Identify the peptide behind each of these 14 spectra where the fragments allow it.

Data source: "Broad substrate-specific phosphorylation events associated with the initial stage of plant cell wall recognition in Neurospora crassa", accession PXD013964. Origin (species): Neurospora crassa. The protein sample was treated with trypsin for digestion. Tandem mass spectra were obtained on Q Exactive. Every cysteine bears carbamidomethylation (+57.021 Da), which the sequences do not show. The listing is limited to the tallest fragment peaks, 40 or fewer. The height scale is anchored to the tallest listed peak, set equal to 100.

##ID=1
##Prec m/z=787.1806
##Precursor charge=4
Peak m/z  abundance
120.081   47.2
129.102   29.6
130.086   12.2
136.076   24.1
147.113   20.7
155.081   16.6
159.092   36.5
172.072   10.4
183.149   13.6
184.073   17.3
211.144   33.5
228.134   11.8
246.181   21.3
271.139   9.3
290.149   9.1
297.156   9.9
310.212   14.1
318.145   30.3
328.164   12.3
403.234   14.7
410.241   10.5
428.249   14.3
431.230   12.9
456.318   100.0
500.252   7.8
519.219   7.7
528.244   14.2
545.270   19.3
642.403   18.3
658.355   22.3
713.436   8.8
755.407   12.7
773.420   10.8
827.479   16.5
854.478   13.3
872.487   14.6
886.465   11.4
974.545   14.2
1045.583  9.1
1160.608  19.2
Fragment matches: {"y1": 147.113, "y2": 246.181, "y4": 456.318, "y5": 642.403, "y6": 713.436, "y7": 827.479, "y8": 974.545, "y9": 1045.583, "y10": 1160.608, "b4": 428.249, "b7": 773.420, "b8": 872.487, "y1-18": 129.102, "y1-17": 130.086, "b3-18": 297.156, "b4-18": 410.241, "b7-18": 755.407, "b8-18": 854.478, "internal PG": 155.081, "internal NG": 172.072, "internal LP-28": 183.149, "internal LP": 211.144, "internal IN": 228.134, "internal VNG": 271.139, "internal PLV": 310.212, "internal PGY": 318.145, "internal PGYI": 431.230, "internal PGYIN": 545.270, "internal PFTVVN": 658.355, "imm(F)": 120.081, "imm(Y)": 136.076, "imm(W)": 159.092}
Sequences that fit:
  EGKLPFTVVNGAPGYINLLDAFNAWPLVK isolated at M+2 [60%]
  EGKLPFTVVN[+0.9840]GAPGYINLLDAFNAWPLVK isolated at M+1 [25%]
  other [15%]
Either deamidation, or the instrument picked a heavier isotope.

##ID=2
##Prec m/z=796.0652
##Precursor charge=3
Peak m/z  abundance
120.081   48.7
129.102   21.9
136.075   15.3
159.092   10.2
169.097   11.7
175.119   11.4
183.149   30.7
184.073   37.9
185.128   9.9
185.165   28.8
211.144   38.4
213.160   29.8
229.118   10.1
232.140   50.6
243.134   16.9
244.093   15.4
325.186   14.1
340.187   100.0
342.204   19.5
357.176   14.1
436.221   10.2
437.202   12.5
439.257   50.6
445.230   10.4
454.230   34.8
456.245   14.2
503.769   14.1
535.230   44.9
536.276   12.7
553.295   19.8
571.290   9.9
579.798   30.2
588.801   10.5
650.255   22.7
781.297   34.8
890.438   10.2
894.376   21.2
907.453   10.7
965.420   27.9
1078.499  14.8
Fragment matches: {"y1": 175.119, "y2": 232.140, "y5": 535.230, "y6": 650.255, "y7": 781.297, "y8": 894.376, "y9": 965.420, "y10": 1078.499, "b8": 907.453, "b8^2": 454.230, "b9^2": 503.769, "b8-17": 890.438, "b8-18^2": 445.230, "b11-18^2": 588.801}
Sequences that fit:
  QEQIHASIVSTLLALMDGMDGR isolated at M+1 [90%]

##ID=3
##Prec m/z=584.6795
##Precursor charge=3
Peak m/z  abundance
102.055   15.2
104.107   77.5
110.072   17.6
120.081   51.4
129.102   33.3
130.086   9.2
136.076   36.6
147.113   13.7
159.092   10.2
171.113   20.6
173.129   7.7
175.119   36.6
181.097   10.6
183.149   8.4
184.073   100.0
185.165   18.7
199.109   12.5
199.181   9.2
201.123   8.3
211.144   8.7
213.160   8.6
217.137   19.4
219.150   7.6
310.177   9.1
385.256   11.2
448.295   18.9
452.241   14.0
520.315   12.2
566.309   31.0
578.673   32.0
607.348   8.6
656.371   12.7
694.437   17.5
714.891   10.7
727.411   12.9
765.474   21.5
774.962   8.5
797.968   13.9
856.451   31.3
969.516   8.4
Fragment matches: {"y1": 175.119, "y3": 385.256, "y8^2": 448.295, "y15^2": 797.968, "b6": 656.371, "b7": 727.411, "b8": 856.451, "y6-17": 694.437, "y7-17": 765.474, "parent-17^3": 578.673, "imm(E)": 102.055}
Sequences that fit:
  RSILDAAEIAGLRPLR isolated at M+1 [90%]

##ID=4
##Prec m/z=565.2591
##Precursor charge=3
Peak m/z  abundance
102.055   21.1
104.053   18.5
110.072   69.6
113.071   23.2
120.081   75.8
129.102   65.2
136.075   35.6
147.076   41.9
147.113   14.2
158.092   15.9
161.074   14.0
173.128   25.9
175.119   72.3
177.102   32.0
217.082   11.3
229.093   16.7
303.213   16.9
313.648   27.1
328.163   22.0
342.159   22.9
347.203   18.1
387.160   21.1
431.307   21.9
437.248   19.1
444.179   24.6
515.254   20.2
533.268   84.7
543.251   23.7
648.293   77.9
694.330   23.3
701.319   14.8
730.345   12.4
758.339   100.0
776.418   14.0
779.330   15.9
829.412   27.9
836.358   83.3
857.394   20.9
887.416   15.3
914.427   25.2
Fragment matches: {"y1": 175.119, "y3": 347.203, "y5": 533.268, "y6": 648.293, "y7": 779.330, "y8": 836.358, "b3": 387.160, "b4": 444.179, "b5": 543.251, "b7": 701.319, "b8": 758.339, "b10": 914.427, "y1-17": 158.092, "y5-18": 515.254, "b6-18^2": 313.648, "b7-18^2": 342.159, "a8": 730.345, "imm(E)": 102.055, "imm(M)": 104.053}
Sequences that fit:
  RDDGVTGGVGMDGETAR isolated at M+1 [99%]

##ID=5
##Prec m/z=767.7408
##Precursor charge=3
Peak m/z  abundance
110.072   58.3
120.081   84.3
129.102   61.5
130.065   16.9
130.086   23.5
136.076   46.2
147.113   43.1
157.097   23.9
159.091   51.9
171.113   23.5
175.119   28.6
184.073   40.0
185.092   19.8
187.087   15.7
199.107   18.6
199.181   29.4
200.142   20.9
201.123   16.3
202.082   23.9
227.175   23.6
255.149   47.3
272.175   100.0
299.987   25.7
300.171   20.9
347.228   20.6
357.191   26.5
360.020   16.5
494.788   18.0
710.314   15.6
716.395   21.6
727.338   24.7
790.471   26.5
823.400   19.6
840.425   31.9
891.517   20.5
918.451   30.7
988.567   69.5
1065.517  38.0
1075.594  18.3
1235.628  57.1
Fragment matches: {"y1": 147.113, "y3": 347.228, "y7": 790.471, "y8": 891.517, "y9": 988.567, "y9^2": 494.788, "y10": 1075.594, "b2": 185.092, "b6": 727.338, "b7": 840.425, "y1-18": 129.102, "y1-17": 130.086, "y5-18^2": 272.175, "b6-17": 710.314, "b7-17": 823.400, "a2": 157.097, "imm(W)": 159.091}
Sequences that fit:
  SPENWLLLSNASPTTQTLSLK isolated at M+1 [70%]
  SPENWLLLSN[+0.9840]ASPTTQTLSLK [15%]
Either deamidation, or the instrument picked a heavier isotope.

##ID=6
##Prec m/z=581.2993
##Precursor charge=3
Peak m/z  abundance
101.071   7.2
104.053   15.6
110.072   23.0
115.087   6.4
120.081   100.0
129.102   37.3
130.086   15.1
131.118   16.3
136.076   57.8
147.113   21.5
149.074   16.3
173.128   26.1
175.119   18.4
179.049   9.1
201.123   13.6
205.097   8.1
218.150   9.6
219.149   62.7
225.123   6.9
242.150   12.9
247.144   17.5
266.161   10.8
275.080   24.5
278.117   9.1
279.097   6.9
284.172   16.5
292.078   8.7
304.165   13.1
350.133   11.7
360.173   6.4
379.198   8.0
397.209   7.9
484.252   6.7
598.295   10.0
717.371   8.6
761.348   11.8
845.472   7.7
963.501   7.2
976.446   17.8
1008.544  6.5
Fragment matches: {"y1": 147.113, "y2": 218.150, "y6": 717.371, "y7": 845.472, "y8": 1008.544, "b2": 242.150, "y1-18": 129.102, "y1-17": 130.086, "y2-17": 201.123, "b2-17": 225.123, "internal AYD": 350.133, "imm(Q)": 101.071, "imm(Y)": 136.076}
Sequences that fit:
  IQAAYDAYKEELQAK isolated at M+1 [90%]

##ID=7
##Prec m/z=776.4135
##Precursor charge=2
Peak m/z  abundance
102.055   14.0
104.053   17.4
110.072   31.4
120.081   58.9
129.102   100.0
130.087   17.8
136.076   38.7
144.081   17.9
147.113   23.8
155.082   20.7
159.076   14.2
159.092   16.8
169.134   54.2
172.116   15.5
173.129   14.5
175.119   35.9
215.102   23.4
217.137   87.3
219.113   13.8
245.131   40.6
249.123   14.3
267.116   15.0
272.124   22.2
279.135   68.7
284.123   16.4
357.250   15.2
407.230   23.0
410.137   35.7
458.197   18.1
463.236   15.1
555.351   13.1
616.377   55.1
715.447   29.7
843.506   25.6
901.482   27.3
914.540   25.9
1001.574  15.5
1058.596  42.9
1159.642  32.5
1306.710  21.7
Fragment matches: {"y1": 147.113, "b2": 215.102, "b3": 272.124, "y1-18": 129.102, "y1-17": 130.087, "imm(Y)": 136.076}
Sequences that fit:
  VDGSIASDVVYNAIK isolated at M+1 [25%]
  SALPRPMSHASKNR [10%]
  other [65%]
Another sequence also explains some of the peaks.

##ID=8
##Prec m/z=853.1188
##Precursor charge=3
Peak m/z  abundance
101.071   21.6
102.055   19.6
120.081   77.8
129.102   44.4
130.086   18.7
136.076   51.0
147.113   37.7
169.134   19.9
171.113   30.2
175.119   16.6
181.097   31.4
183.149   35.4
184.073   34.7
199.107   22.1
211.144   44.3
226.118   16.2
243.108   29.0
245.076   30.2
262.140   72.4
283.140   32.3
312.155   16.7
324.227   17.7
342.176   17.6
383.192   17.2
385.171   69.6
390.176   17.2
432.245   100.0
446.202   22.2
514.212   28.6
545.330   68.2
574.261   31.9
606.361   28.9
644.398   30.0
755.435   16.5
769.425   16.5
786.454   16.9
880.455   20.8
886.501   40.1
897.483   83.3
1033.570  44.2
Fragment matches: {"y1": 147.113, "y2": 262.140, "y4": 432.245, "y5": 545.330, "y6": 644.398, "y8": 886.501, "y9": 1033.570, "b2": 211.144, "b3": 324.227, "b6": 606.361, "b7": 769.425, "b8": 897.483, "y1-18": 129.102, "y1-17": 130.086, "y7-17": 755.435, "b8-17": 880.455, "a2": 183.149, "internal LG": 171.113, "internal PT-18": 181.097, "internal PT": 199.107, "internal QP": 226.118, "internal NQ": 243.108, "internal DE": 245.076, "internal PAN": 283.140, "internal NQV": 342.176, "internal PTAD": 385.171, "internal FNQ": 390.176, "internal PANY": 446.202, "internal PTADE": 514.212, "internal PANYQ": 574.261, "imm(Q)": 101.071, "imm(E)": 102.055, "imm(F)": 120.081, "imm(Y)": 136.076}
Sequences that fit:
  LPLPANYQPTADELFNQVLGLDK isolated at M+1 [99%]

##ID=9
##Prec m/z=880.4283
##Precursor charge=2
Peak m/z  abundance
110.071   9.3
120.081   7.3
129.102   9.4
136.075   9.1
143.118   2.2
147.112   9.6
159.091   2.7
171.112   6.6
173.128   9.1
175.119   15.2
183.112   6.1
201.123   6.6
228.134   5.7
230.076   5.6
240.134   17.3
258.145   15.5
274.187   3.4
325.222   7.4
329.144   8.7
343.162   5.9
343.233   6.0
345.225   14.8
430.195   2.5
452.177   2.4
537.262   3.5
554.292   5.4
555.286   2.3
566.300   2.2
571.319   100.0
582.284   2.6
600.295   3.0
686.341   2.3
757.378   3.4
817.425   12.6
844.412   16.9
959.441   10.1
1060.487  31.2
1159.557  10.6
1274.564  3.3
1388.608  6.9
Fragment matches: {"y1": 175.119, "y3": 345.225, "y5": 571.319, "y6": 686.341, "y7": 757.378, "y8": 844.412, "y9": 959.441, "y10": 1060.487, "y11": 1159.557, "y12": 1274.564, "y13": 1388.608, "b2": 171.112, "b3": 258.145, "b6": 600.295, "y5-17": 554.292, "b3-18": 240.134, "b6-18": 582.284, "a2": 143.118, "internal SI-28": 173.128, "internal SI-18": 183.112, "internal SI": 201.123, "internal IN": 228.134, "internal ND": 230.076, "internal NDV": 329.144, "internal IND": 343.162, "internal SIND": 430.195}
Sequences that fit:
  IGSINDVTDSADPEGLR isolated at M+1 [99%]

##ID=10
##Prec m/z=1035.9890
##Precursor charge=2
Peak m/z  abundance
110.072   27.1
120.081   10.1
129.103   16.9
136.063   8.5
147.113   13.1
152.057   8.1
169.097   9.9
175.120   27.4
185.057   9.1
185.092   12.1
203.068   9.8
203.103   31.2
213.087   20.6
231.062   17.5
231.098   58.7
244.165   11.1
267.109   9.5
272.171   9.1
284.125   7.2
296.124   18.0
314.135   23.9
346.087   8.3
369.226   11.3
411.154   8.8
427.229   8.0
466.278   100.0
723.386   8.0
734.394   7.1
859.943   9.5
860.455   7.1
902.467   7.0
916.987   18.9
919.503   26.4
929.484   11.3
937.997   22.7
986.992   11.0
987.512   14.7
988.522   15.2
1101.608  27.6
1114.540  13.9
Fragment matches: {"y1": 175.120, "y2": 272.171, "y3": 369.226, "y4": 466.278, "y6": 723.386, "y8": 919.503, "b2": 231.098, "y8-17": 902.467, "y9-98": 988.522, "y10-98": 1101.608, "b2-18": 213.087, "a2": 203.103, "internal PDT-18": 296.124, "internal PDT": 314.135}
Sequences that fit:
  TEVDPDTIIS[+79.9663]PVQEPPPR isolated at M+1 [90%]

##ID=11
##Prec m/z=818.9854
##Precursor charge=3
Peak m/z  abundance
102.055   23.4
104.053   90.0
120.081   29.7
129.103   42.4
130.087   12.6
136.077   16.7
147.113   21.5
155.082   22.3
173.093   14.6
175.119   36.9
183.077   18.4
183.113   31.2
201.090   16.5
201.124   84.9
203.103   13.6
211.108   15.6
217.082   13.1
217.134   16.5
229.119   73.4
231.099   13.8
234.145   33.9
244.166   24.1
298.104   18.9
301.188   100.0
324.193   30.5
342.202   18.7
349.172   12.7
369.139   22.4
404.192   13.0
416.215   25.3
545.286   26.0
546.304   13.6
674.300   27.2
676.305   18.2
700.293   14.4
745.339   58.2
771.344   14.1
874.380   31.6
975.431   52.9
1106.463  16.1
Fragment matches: {"y1": 147.113, "y2": 244.166, "y3": 301.188, "y4": 416.215, "y6": 674.300, "y7": 745.339, "y8": 874.380, "y9": 975.431, "y10": 1106.463, "b2": 201.090, "y1-18": 129.103, "y1-17": 130.087, "b2-18": 183.077, "b3-18": 298.104, "b4-18": 369.139, "b7-98": 700.293, "a1": 102.055, "a2": 173.093, "internal GP": 155.082, "internal TE-28": 203.103, "internal DT": 217.082, "internal TE": 231.099, "imm(M)": 104.053}
Sequences that fit:
  EADAMS[+79.9663]IADTDM[+15.9949]MTEAEEDGPK isolated at M+2 [60%]
  EADAMSIADT[+79.9663]DM[+15.9949]MTEAEEDGPK isolated at M+2 [15%]
  EADAMS[+79.9663]IADTDMM[+15.9949]TEAEEDGPK isolated at M+2 [5%]
  EADAM[+15.9949]S[+79.9663]IADTDMMTEAEEDGPK isolated at M+2 [5%]
Same sequence; the site is what is uncertain.

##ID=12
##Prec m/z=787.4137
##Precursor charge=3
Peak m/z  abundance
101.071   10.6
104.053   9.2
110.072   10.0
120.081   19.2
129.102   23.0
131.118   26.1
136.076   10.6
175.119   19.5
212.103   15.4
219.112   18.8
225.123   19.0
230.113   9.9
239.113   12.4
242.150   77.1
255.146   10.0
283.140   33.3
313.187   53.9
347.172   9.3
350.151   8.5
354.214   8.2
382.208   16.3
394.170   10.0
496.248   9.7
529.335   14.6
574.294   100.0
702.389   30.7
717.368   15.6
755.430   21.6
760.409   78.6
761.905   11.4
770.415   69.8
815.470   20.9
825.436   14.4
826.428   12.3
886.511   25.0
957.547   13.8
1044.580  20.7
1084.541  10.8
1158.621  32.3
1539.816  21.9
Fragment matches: {"y1": 175.119, "y5": 574.294, "y6": 702.389, "y7": 815.470, "y8": 886.511, "y9": 957.547, "y10": 1044.580, "y11": 1158.621, "y16": 1539.816, "y16^2": 770.415, "b2": 242.150, "b3": 313.187, "y16-17^2": 761.905, "y17-18^2": 825.436, "b2-17": 225.123, "internal PGG": 212.103, "internal AF": 219.112, "internal TQ": 230.113, "internal QPG": 283.140, "internal QAF": 347.172, "internal AFM": 350.151, "internal PGGAV": 382.208, "internal PGGAVN": 496.248, "imm(Q)": 101.071, "imm(M)": 104.053, "imm(F)": 120.081}
Sequences that fit:
  LQAFMTQPGGAVNSAALKPTNSR isolated at M+1 [98%]

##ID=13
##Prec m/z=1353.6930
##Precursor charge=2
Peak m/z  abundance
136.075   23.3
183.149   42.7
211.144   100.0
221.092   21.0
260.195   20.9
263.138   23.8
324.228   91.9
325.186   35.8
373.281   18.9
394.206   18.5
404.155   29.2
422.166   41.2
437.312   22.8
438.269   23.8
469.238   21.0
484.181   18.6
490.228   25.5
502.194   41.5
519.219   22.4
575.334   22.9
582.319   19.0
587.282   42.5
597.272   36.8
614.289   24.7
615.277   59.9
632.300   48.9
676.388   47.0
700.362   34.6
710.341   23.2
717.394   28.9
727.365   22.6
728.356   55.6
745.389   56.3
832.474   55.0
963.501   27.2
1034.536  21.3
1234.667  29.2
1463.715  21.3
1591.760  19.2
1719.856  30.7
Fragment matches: {"y2": 260.195, "y3": 373.281, "y5": 575.334, "y6": 676.388, "y8": 832.474, "y9": 963.501, "y10": 1034.536, "y12": 1234.667, "y15": 1463.715, "y19": 1719.856, "b2": 221.092, "b4": 422.166, "b5": 519.219, "b6": 632.300, "b7": 745.389, "b4-18": 404.155, "b5-17": 502.194, "b6-18": 614.289, "b6-17": 615.277, "b7-18": 727.365, "b7-17": 728.356, "a7": 717.394, "internal PL-28": 183.149, "internal PL": 211.144, "internal PLI": 324.228, "internal NPL": 325.186, "internal PLII": 437.312, "internal NPLI": 438.269, "imm(Y)": 136.075}
Sequences that fit:
  YGSNPLIIQGAGAGGDVTAMGVTSDLLK isolated at M+1 [95%]

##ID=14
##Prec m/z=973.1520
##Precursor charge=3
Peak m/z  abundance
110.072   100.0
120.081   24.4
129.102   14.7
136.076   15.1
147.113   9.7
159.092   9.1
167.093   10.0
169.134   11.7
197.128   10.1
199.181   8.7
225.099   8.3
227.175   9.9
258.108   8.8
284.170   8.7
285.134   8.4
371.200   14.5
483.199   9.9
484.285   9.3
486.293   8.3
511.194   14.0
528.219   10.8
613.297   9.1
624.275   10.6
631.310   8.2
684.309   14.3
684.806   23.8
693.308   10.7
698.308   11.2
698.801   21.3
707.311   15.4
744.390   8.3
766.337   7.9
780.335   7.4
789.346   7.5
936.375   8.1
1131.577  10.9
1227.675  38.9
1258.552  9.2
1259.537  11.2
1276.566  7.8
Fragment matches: {"y1": 147.113, "y2": 284.170, "y3": 371.200, "y4": 484.285, "y11": 1227.675, "b4": 528.219, "b12": 1276.566, "b13^2": 707.311, "y1-18": 129.102, "b4-17": 511.194, "b5-17": 624.275, "b12-18": 1258.552, "b12-17": 1259.537, "b13-18^2": 698.308, "b13-17^2": 698.801, "b14-17^2": 780.335, "internal PV-28": 169.134, "internal PV": 197.128, "internal IL-28": 199.181, "internal SH": 225.099, "internal IL": 227.175, "internal AGE": 258.108, "internal FH": 285.134, "internal PVFASE": 631.310, "imm(H)": 110.072, "imm(F)": 120.081, "imm(Y)": 136.076}
Sequences that fit:
  QDFHIAGESYAGHYIPVFASEILSHK isolated at M+1 [90%]